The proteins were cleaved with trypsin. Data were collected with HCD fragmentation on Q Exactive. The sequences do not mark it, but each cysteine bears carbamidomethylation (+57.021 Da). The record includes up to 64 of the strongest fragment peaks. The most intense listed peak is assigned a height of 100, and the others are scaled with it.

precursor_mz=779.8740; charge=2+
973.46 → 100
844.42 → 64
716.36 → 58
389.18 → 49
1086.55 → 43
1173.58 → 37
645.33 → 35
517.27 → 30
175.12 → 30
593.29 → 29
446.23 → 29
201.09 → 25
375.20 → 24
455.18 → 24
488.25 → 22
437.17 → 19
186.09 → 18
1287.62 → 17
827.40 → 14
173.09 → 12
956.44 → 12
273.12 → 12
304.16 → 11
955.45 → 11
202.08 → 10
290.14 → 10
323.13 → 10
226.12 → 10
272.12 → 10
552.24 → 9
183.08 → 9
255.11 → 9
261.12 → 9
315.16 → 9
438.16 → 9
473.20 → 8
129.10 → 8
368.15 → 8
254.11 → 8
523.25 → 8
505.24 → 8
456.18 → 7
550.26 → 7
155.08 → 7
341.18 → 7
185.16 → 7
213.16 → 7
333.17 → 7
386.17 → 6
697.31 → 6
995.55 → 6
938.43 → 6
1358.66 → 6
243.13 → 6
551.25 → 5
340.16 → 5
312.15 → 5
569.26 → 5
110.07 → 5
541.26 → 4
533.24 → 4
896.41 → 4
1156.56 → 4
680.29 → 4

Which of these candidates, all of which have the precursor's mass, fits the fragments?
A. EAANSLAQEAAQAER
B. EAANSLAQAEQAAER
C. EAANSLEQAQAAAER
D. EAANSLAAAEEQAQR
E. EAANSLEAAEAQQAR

C, sequence EAANSLEQAQAAAER.

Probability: 0.99
Annotation: 173.09 [a2]; 175.12 [y1]; 183.08 [b2-H2O]; 186.09 [internal-AN]; 201.09 [b2]; 202.08 [internal-NS]; 243.13 [internal-LE]; 254.11 [b3-H2O]; 255.11 [internal-ANS-H2O]; 272.12 [b3]; 273.12 [internal-ANS]; 304.16 [y2]; 315.16 [internal-NSL]; 368.15 [b4-H2O]; 375.20 [y3]; 386.17 [b4]; 446.23 [y4]; 455.18 [b5-H2O]; 473.20 [b5]; 517.27 [y5]; 645.33 [y6]; 697.31 [b7-H2O]; 716.36 [y7]; 827.40 [y8-NH3]; 844.42 [y8]; 896.41 [b9-H2O]; 955.45 [y9-H2O]; 956.44 [y9-NH3]; 973.46 [y9]; 1086.55 [y10]; 1173.58 [y11]; 1287.62 [y12]; 1358.66 [y13]